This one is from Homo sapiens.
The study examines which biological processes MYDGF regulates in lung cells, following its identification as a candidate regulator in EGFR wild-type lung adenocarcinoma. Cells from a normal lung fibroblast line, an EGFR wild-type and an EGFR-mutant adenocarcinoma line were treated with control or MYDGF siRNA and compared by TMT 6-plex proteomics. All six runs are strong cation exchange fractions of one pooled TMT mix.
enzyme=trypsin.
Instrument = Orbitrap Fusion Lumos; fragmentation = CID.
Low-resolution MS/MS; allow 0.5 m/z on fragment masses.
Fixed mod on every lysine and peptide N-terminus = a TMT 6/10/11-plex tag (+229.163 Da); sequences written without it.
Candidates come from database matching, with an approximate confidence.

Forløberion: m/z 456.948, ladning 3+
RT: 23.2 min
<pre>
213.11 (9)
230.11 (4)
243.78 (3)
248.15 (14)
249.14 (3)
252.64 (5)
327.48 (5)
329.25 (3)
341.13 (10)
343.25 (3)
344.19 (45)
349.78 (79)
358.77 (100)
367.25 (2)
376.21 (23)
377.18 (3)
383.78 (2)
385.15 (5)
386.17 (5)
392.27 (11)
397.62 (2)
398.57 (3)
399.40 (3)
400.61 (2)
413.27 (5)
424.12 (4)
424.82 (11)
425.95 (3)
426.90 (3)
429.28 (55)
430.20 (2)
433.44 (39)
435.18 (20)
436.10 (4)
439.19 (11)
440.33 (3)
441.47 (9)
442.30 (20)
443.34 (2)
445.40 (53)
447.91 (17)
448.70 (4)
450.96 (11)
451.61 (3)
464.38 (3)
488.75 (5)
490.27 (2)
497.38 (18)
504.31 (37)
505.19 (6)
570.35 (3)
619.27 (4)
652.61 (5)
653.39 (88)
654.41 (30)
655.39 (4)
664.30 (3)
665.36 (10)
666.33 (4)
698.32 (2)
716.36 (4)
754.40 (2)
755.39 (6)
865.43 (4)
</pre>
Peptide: LVPNPDQK
Confidence: 99%
Also possible: none found
Molecular formula: C56[13C]8H107N13[15N]2O17
Calculated monoisotopic mass: 1367.8178 Da
Share of listed intensity explained: 46%
Organism: Homo sapiens
Precursor neutral mass: 1367.822 Da
Fragment matches: 343.25 = b(1) | 358.77 = y(4)++ | 376.21 = y(1) | 377.18 = y(1) iso1 | 433.44 = b(6)++ | 442.30 = b(2) | 443.34 = b(2) iso1 | 450.96 = parent-H2O+++ | 464.38 = y(6)++ | 497.38 = b(7)++ | 504.31 = y(2) | 505.19 = y(2) iso1 | 619.27 = y(3) | 653.39 = b(4) | 654.41 = b(4) iso1 | 716.36 = y(4) | 865.43 = b(6)